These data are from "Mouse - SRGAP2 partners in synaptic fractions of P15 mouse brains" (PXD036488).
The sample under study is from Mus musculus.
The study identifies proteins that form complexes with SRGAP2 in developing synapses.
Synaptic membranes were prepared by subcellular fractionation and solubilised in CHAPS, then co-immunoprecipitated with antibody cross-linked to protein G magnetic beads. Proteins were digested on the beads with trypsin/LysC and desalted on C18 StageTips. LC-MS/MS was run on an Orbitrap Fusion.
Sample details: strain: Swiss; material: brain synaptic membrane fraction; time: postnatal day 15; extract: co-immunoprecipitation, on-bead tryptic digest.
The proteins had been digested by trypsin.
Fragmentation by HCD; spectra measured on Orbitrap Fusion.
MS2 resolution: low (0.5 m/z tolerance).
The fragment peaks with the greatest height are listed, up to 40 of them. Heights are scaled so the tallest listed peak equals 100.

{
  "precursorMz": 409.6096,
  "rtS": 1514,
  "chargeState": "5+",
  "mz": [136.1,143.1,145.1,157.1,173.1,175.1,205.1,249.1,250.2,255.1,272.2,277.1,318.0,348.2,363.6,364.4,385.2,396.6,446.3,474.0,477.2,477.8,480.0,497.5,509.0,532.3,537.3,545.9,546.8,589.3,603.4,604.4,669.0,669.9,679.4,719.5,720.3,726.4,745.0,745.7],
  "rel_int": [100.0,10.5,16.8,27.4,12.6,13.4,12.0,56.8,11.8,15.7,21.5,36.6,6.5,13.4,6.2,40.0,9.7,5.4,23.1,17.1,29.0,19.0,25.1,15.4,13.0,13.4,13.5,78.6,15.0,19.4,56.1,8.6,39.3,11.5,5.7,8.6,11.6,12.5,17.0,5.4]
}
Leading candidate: YLATASTMDHARHGFLPR [99%]
Molecular formula: C90H138N28O25S; Theoretical neutral mass: 2043.0109 Da; Share of listed intensity explained: 67%; Backbone bonds with an ion: 11 of 17; Taxon: Mus musculus; Order not shown by the fragments: Y1-L2, T4-T7, H10-R12
Peak annotations:
136.1 Y immonium
157.1 y1-H2O
175.1 y1
249.1 a2
255.1 y2-NH3
272.2 y2
277.1 b2
348.2 b3
364.4 y9+++
385.2 y3
477.8 b9++
532.3 y4
545.9 y9++
589.3 y5
603.4 y10++
669.0 y11++
719.5 y12++ or b13-H2O++
726.4 y6